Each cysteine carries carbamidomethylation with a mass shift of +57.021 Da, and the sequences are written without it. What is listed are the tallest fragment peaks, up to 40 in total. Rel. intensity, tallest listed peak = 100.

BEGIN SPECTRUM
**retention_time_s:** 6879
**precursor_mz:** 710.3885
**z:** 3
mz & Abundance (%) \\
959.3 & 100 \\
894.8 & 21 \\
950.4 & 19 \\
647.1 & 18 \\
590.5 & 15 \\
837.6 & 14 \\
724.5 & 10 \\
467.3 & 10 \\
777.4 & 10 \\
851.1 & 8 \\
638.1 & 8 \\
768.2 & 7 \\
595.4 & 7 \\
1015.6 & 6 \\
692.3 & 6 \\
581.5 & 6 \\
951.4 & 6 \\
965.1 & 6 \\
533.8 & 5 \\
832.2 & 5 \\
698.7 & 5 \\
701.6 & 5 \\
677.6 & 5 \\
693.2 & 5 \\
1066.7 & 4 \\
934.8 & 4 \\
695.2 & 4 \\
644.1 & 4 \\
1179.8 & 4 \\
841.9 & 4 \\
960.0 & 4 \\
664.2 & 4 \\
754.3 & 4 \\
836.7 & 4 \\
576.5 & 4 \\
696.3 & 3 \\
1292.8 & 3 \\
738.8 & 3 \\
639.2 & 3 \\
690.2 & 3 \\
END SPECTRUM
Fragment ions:
y4 467.3
y5 595.4
y6 724.5
y7 837.6
y8 950.4
y16++ 965.1
b9 1066.7
b10 1179.8
b10++ 590.5
b11 1292.8
b11++ 647.1
b13++ 768.2
b14++ 832.2
y8 isotope 951.4
Candidates, best first:
  SIIEIMHNQILLEQPQSK[Label:13C(6)15N(2)], probability 90%
Monoisotopic mass: 2128.1442 Da; Mass error: -0.2 ppm; Share of listed intensity explained: 35%; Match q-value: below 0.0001; From protein: Uncharacterized protein (NWMN_1187, A0A0H3KCG1); Protein's organism: Staphylococcus aureus

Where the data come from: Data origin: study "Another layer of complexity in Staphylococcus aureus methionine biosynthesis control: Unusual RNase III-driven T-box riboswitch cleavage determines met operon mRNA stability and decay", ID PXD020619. The sample material stems from Staphylococcus aureus subsp. aureus str. Newman. The protease here was trypsin. The spectra were recorded with CID fragmentation. Fragments were measured at unit resolution, so match them within 0.5 m/z.